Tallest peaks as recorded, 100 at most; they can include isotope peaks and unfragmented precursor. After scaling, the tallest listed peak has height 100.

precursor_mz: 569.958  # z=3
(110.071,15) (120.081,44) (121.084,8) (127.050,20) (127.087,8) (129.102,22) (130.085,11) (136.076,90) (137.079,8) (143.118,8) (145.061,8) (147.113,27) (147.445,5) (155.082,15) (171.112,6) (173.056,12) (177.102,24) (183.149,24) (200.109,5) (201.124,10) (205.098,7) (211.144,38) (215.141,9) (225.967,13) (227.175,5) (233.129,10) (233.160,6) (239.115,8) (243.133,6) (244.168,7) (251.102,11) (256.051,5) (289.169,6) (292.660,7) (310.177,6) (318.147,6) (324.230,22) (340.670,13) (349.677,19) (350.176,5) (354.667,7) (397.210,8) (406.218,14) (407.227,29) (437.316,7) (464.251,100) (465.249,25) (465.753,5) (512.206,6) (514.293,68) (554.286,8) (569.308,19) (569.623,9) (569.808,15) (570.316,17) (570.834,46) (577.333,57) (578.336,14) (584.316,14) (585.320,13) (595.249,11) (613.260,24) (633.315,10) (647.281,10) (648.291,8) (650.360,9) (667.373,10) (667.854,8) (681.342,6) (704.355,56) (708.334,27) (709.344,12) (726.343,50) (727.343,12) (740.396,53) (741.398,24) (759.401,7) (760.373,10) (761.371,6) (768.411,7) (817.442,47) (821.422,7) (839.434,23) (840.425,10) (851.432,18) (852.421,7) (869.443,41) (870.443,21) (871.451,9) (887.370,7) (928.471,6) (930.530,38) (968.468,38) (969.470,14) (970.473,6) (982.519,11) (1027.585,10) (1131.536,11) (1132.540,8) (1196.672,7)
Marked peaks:
  147.113 y1
  310.177 y2
  407.227 y3
  464.251 y4
  577.333 y5
  289.169 y5 2+
  740.396 y6
  869.443 y7
  982.519 y8
  1196.672 y10
  667.373 y11 2+
  768.411 y13 2+
  173.056 b2
  512.206 b5
  613.260 b6
  726.343 b7
  839.434 b8
  968.468 b9
  1131.536 b10
  129.102 y1-H2O
  130.085 y1-NH3
  851.432 y7-H2O
  852.421 y7-NH3
  759.401 y13-H2O 2+
  595.249 b6-H2O
  708.334 b7-H2O
  354.667 b7-H2O 2+
  821.422 b8-H2O
  145.061 a2
  127.087 GP-CO internal
  143.118 LG-CO internal
  155.082 GP internal
  171.112 LG internal
  215.141 TL internal
  227.175 LI internal
  239.115 TH internal
  243.133 IE internal
  318.147 GPY internal
  110.071 imm. H
  136.076 imm. Y
  137.079 imm. Y 13C
  578.336 y5 13C
  727.343 b7 13C
  741.398 y6 13C
  870.443 y7 13C
  871.451 y7 13C2
  969.470 b9 13C
  970.473 b9 13C2
  1132.540 b10 13C
Assignment: GDTTHTLIEYLGPYK
Match confidence: 99%
Explained intensity: 53%; Bond coverage: 12 of 14; Termini: one end was not made by the enzyme; Order not shown by the fragments: G1-D2

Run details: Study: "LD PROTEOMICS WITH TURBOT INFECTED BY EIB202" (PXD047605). Sample source (organism): Scophthalmus maximus. Sample conditions: material: liver lipid droplets; time: 48 hours post-injection; treatment: PBS injection (control). Protein digestion was performed with trypsin. Instrument: Q Exactive HF; fragmentation: HCD.